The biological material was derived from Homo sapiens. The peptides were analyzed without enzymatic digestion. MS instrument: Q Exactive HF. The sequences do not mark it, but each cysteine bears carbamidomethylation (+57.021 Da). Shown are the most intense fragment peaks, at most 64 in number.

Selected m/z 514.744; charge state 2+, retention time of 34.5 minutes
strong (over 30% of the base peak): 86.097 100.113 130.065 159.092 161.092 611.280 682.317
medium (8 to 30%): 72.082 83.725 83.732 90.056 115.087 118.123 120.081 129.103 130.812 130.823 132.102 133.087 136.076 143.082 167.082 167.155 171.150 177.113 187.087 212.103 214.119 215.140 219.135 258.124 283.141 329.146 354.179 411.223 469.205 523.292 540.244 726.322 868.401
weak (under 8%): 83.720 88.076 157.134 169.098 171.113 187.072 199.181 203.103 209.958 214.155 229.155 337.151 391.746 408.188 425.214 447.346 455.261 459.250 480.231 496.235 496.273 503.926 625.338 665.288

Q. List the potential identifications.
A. AAADPNAAWAA
How sure: secure, 99%
Also possible: none

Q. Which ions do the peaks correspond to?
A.
m/z 90.06: y1
m/z 161.09: y2
m/z 143.08: b2
m/z 214.12: b3
m/z 329.15: b4
m/z 540.24: b6
m/z 611.28: b7
m/z 682.32: b8
m/z 868.40: b9
m/z 408.19: b5-H2O
m/z 665.29: b8-NH3
m/z 115.09: a2
m/z 283.14: int(PNA)
m/z 354.18: int(PNAA)
m/z 159.09: immonium W

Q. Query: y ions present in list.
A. y1 and y2.